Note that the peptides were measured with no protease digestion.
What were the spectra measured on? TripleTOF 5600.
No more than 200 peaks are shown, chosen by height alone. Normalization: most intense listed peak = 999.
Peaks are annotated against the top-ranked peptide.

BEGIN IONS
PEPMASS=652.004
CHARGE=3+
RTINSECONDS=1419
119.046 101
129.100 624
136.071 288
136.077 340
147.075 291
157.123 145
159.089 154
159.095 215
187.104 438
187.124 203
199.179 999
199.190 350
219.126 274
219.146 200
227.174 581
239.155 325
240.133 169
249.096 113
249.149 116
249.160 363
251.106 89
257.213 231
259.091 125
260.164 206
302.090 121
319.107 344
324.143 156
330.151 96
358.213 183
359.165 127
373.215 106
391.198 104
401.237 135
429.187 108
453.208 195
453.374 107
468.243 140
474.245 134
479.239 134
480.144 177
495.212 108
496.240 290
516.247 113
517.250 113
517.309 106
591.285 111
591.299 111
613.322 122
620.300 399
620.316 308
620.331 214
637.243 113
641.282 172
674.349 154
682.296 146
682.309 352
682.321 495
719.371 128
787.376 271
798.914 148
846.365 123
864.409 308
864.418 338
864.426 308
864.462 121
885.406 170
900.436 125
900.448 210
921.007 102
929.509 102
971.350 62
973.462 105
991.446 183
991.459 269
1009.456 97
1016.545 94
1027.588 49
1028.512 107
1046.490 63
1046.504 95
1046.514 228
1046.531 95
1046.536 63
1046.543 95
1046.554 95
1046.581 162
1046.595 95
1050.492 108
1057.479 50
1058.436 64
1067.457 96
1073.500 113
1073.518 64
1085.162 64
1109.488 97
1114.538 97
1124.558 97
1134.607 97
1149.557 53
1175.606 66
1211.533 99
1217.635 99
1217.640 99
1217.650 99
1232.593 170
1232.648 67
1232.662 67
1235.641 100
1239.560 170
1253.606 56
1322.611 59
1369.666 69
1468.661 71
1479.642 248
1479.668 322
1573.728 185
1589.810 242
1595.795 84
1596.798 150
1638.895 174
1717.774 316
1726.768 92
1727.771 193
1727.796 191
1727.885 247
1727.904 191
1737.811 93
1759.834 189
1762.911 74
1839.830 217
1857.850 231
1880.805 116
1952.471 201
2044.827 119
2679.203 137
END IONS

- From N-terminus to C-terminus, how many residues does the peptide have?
  It contains 16 residues.

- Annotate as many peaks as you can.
  y1 at 147.075, y2 at 260.164, y4 at 517.309, y5 at 620.300, y6 at 719.371, y9 at 1046.514, y10 at 1232.593, y11 at 1369.666, y13 at 1596.798, y13^2 at 798.914, y14 at 1727.796, y14^2 at 864.418, b2 at 227.174, b3 at 358.213, b9 at 1134.607, b10 at 1235.641, y9-H2O at 1028.512, y12-H2O at 1479.668, b10-H2O at 1217.635, a2 at 199.179, Imm-W at 159.089

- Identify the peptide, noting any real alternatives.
  LIMVQHWPETVCEKIQ (confidence 99%)

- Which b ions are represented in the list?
  b2, b3, b9 and b10.

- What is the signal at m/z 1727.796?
  m/z 1727.796 is y14: the last 14 residues (MVQHWPETVCEKIQ), charge 1+.